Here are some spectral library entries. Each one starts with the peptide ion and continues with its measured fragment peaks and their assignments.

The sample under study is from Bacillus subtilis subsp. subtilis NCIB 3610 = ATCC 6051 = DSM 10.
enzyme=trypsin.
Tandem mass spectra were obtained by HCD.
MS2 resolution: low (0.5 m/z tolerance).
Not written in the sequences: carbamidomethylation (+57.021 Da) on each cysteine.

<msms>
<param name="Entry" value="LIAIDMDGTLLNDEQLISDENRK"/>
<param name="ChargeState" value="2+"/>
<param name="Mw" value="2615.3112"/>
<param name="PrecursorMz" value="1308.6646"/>
<mass>227.22 228.10 298.24 299.28 300.25 383.20 411.18 449.28 499.72 526.22 544.33 546.19 547.22 614.21 661.17 662.11 748.32 749.38 750.29 772.15 773.12 799.54 818.52 861.26 862.14 894.35 912.70 922.85 931.32 972.21 975.36 976.27 1027.26 1045.20 1046.83 1102.50 1103.32 1104.42 1105.39 1196.45</mass>
<abundance>65 14 100 34 21 16 12 11 17 33 11 44 18 11 14 11 68 35 13 17 14 18 12 24 16 11 19 14 16 12 13 12 19 12 27 19 20 19 13 24</abundance>
<ion>"b2" "" "b3" "" "" "a4" "b4" "" "" "b5" "" "y4" "y4 13C" "" "y5" "" "y6" "y6 13C" "" "b7" "" "" "" "y7" "y7 13C" "y15++" "" "y16++" "" "" "" "" "" "" "" "y9" "" "" "" ""</ion>
</msms>
Confidence: secure